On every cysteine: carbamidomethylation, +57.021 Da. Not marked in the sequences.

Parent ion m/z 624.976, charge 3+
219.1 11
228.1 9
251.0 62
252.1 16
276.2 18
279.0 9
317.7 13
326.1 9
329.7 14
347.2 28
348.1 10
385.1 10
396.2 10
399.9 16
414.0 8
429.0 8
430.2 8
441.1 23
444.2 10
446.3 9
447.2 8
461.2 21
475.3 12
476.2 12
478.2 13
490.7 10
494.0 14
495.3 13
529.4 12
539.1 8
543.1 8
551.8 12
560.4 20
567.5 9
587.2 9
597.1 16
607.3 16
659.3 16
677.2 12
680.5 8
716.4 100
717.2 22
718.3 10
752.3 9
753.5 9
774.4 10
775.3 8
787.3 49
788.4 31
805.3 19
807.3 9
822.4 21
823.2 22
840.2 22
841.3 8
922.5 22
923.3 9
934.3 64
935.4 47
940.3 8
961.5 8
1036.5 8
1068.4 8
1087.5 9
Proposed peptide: DYNTFQAVFAGVVNAEK
Confidence: almost certain, 99%
Mods: none | Elemental formula: C85H125N21O27 | Calculated mass: 1871.9054 Da | Backbone bonds with an ion: 10 of 16 | Order not shown by the fragments: D1-Y2, N3-A7, E16-K17
Ions assigned:
- a2, 251.0
- y2, 276.2
- b2, 279.0
- y3, 347.2
- y4, 461.2
- y5-NH3, 543.1
- y5, 560.4
- y6, 659.3
- y7, 716.4
- y7+i, 717.2
- y8, 787.3
- y8+i, 788.4
- b7, 840.2
- b7+i, 841.3
- y9, 934.3
- y9+i, 935.4
- b9-H2O, 1068.4
- y11-NH3, 1087.5

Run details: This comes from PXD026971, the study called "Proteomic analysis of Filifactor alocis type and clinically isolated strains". The sample originates from Filifactor alocis. Experimental condition: material: cells; medium: fastidious anaerobe agar; time: 3 days; extract: tryptic digest (PreOmics iST). Digestion enzyme: trypsin. Data were collected with HCD fragmentation on Orbitrap Fusion. Expect fragment mass errors of up to 0.5 m/z.